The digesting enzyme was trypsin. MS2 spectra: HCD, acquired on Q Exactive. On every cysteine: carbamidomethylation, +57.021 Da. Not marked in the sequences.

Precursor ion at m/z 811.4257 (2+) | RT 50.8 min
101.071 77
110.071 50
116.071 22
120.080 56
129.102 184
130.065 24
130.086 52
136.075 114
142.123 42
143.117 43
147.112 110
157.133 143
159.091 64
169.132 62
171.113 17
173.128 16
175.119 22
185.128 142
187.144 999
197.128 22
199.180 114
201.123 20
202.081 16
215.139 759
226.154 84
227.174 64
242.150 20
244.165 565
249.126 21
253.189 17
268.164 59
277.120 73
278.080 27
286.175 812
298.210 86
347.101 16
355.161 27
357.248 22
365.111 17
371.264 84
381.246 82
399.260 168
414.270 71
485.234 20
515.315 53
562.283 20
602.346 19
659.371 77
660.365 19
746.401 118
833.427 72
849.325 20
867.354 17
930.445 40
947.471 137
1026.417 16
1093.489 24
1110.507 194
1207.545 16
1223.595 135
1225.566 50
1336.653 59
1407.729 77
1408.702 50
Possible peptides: {"TIALIM(diox)NSSGSTGLPK": "good, 90%"}
Mods: dioxidation on M6 | Precursor mass error: -1.5 ppm | Share of listed intensity explained: 85% | Order not fixed by the main ion series: T1-I2
Fragment ions:
- y1-H2O, 129.102
- y1-NH3, 130.086
- GL-CO internal, 143.117
- y1, 147.112
- IA-CO internal, 157.133
- GL internal, 171.113
- IA internal, 185.128
- a2, 187.144
- b2-H2O, 197.128
- LI-CO internal, 199.180
- NS internal, 202.081
- b2, 215.139
- y2-H2O, 226.154
- LI internal, 227.174
- y2, 244.165
- IM(diox)-CO internal, 249.126
- b3-H2O, 268.164
- IM(diox) internal, 277.120
- M(diox)N internal, 278.080
- b3, 286.175
- IAL internal, 298.210
- M(diox)NS-H2O internal, 347.101
- y3, 357.248
- M(diox)NS internal, 365.111
- a4, 371.264
- b4-H2O, 381.246
- b4, 399.260
- y4, 414.270
- y5, 515.315
- y6, 602.346
- y7, 659.371
- y8, 746.401
- y9, 833.427
- y10-NH3, 930.445
- y10, 947.471
- y11-NH3, 1093.489
- y11, 1110.507
- y12, 1223.595